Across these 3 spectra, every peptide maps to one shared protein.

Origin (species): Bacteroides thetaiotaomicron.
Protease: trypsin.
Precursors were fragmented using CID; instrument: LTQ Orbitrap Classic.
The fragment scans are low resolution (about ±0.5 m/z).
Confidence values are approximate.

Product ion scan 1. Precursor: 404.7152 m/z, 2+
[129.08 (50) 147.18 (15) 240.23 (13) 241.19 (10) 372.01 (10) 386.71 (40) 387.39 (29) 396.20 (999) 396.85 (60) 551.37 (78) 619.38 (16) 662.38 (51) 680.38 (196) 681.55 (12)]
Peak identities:
147.18  y1 +K
551.37  y5
680.38  y6 +E
129.08  y1-H2O
240.23  b2-H2O
396.20  precursor-H2O++
681.55  y6 13C
Best hit: KESVSMK (0.99)

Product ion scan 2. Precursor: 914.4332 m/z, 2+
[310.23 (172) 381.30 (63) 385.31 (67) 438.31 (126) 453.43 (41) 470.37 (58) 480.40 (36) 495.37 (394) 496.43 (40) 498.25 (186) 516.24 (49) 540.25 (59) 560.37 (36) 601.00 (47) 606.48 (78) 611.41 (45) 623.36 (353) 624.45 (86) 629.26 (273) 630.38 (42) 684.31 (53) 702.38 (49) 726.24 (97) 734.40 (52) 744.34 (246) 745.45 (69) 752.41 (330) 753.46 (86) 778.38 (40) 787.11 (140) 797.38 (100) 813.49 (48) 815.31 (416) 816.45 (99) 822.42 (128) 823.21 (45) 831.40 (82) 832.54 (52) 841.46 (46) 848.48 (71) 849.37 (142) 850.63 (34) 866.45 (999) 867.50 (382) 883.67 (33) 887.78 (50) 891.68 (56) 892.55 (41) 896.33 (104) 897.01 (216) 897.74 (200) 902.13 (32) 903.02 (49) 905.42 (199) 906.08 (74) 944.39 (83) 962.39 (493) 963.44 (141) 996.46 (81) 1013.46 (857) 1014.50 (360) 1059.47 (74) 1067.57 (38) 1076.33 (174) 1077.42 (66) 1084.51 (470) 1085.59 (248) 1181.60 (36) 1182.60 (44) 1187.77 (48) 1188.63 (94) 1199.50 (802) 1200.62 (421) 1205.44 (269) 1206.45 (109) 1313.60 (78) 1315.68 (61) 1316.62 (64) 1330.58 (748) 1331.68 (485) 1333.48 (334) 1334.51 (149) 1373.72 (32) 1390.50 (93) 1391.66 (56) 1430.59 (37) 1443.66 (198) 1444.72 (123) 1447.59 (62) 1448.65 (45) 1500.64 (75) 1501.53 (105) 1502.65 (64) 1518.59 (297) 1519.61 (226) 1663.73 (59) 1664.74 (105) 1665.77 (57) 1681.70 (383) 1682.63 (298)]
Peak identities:
310.23  y2 +YK
381.30  y3 +A
438.31  y4 +G
495.37  y5 +G
623.36  y6 +Q
752.41  y7 +E
866.45  y8 +N
1013.46  y9 +F
1084.51  y10 +A
1199.50  y11 +D
1330.58  y12 +M
1443.66  y13 +I
787.11  y14++ +E
822.42  y15++ +A
385.31  b4
498.25  b5 +I
629.26  b6 +M
744.34  b7 +D
815.31  b8 +A
962.39  b9 +F
1076.33  b10 +N
1205.44  b11 +E
1333.48  b12 +Q
1390.50  b13 +G
1447.59  b14 +G
1518.59  b15 +A
1681.70  b16 +Y
734.40  y7-H2O
848.48  y8-H2O
996.46  y9-NH3
1067.57  y10-NH3
1181.60  y11-H2O
1182.60  y11-NH3
1313.60  y12-NH3
480.40  b5-H2O
611.41  b6-H2O
726.24  b7-H2O
797.38  b8-H2O
944.39  b9-H2O
1059.47  b10-NH3
1188.63  b11-NH3
1315.68  b12-H2O
1316.62  b12-NH3
1373.72  b13-NH3
1430.59  b14-NH3
1500.64  b15-H2O
1501.53  b15-NH3
1663.73  b16-H2O
1664.74  b16-NH3
470.37  a5
905.42  precursor-H2O++
496.43  y5 13C
624.45  y6 13C
630.38  b6 13C
745.45  b7 13C
753.46  y7 13C
816.45  b8 13C
867.50  y8 13C
963.44  b9 13C
1014.50  y9 13C
1077.42  b10 13C
1085.59  y10 13C
1200.62  y11 13C
1206.45  b11 13C
1331.68  y12 13C
1334.51  b12 13C
1391.66  b13 13C
1444.72  y13 13C
1448.65  b14 13C
1502.65  b15-NH3 13C
1519.61  b15 13C
1665.77  b16-NH3 13C
1682.63  b16 13C
Best hit: LAAEIMDAFNEQGGAYK (0.99)

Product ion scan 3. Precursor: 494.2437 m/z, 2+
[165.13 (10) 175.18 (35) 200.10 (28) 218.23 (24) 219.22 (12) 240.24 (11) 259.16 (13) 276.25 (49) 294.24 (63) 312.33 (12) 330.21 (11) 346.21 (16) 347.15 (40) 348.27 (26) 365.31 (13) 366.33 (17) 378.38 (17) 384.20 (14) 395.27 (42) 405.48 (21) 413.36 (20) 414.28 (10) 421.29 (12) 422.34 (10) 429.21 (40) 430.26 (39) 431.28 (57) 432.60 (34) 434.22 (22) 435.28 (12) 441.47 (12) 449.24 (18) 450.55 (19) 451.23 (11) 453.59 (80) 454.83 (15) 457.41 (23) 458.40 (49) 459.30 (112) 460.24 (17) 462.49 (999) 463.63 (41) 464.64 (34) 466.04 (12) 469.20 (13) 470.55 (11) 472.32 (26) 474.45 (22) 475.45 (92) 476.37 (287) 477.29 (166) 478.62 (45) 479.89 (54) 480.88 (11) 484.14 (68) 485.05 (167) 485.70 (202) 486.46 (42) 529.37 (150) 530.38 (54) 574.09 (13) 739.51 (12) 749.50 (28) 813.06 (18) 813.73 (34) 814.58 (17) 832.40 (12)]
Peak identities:
175.18  y1 +R
459.30  y3 +M[+15.9949]H
529.37  b4
294.24  y2-H2O
485.05  precursor-H2O++
460.24  y3 13C
530.38  b4 13C
Best hit: RKEDM[+15.9949]HR (0.95)

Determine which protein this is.
Small ribosomal subunit protein uS7 (rpsG, Q8A473).

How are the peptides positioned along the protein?
KESVSMK (98-104), LAAEIMDAFNEQGGAYK (122-138), RKEDMHR (139-145).

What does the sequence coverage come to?
They cover 20% of the protein, 31 of its 158 residues.